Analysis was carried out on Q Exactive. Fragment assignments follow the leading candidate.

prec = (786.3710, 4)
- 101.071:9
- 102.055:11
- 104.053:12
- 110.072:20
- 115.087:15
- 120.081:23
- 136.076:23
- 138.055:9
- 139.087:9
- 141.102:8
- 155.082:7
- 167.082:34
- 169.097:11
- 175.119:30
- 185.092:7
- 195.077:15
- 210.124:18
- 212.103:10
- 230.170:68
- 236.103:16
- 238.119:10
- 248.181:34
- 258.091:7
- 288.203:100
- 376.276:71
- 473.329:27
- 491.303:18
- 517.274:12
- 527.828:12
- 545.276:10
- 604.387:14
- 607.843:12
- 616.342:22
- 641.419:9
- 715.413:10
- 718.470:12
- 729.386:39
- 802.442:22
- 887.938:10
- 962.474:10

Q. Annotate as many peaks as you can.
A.
| m/z | ion |
|---|---|
| 175.119 | y1 +R |
| 288.203 | y2 +L |
| 517.274 | y4 +ND |
| 616.342 | y5 +V |
| 715.413 | y6 +V |
| 802.442 | y7 +S |
| 962.474 | y8 +C[Carbamidomethyl] |
| 718.470 | b2 +[TMT6plex]-MK[TMT6plex] |
| 527.828 | b6^2 |
| 607.843 | b7^2 +C[Carbamidomethyl] |
| 729.386 | b10^2 +AGD |
| 887.938 | b13^2 +MAD |
| 104.053 | imm(M) |
| 230.170 | intact tag |

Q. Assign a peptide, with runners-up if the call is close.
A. {"[TMT6plex]-MK[TMT6plex]PPAAC[Carbamidomethyl]AGDMADAAS[Phospho]PC[Carbamidomethyl]SVVNDLR": "confident, 98%"}